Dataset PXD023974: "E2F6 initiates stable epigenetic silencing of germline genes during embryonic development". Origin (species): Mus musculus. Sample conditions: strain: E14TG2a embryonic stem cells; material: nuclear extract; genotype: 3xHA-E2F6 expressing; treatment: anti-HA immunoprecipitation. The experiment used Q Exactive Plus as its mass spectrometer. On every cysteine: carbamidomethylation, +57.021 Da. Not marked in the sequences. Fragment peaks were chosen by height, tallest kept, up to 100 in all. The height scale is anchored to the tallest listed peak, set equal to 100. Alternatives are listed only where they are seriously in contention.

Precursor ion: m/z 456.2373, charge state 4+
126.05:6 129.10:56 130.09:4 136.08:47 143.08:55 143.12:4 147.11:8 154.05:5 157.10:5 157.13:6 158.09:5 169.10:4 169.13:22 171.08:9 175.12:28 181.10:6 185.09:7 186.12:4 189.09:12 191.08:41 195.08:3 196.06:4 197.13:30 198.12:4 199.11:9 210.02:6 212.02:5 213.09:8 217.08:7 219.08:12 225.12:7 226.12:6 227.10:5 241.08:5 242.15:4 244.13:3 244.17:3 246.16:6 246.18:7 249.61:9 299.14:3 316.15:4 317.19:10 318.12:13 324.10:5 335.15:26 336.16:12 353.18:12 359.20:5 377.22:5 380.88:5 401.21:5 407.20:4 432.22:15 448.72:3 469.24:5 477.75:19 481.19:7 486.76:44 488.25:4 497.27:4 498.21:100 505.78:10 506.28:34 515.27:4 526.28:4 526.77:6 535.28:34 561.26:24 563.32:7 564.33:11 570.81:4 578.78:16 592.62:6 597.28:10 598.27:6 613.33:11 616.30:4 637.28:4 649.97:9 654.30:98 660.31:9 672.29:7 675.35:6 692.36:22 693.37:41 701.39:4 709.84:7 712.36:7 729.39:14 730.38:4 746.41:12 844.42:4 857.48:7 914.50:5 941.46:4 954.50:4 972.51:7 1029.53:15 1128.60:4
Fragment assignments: 175.12 (y1 +R), 335.15 (y2 +C), 498.21 (y3 +Y), 249.61 (y3++), 597.28 (y4 +V), 299.14 (y4++), 654.30 (y5 +G), 186.12 (b2 +KG), 401.21 (b4 +SQ), 616.30 (b6 +TN), 729.39 (b7 +L), 857.48 (b8 +K), 972.51 (b9 +D), 486.76 (b9++), 535.28 (b10++ +P), 613.33 (b12++ +VG), 158.09 (y1-NH3), 318.12 (y2-NH3), 481.19 (y3-NH3), 637.28 (y5-NH3), 169.10 (b2-NH3), 712.36 (b7-NH3), 954.50 (b9-H2O), 477.75 (b9-H2O++), 526.28 (b10-H2O++), 526.77 (b10-NH3++), 701.39 (a7), 129.10 (int(VG-CO)), 157.10 (int(VG)), 169.13 (int(PV-CO)), 185.09 (int(DP-CO)), 197.13 (int(PV)), 213.09 (int(DP)), 244.13 (int(KD)), 324.10 (int(YC)), 136.08 (imm. Y), 336.16 (y2 isotope), 730.38 (b7 isotope)
Peptide call: KGSQTNLKDPVGVYCR
Probability: 99%
Next best: -
Modified residues: only the fixed ones | Monoisotopic mass: 1820.9203 Da | Intensity explained: 53% | Backbone bonds with an ion: 12 of 15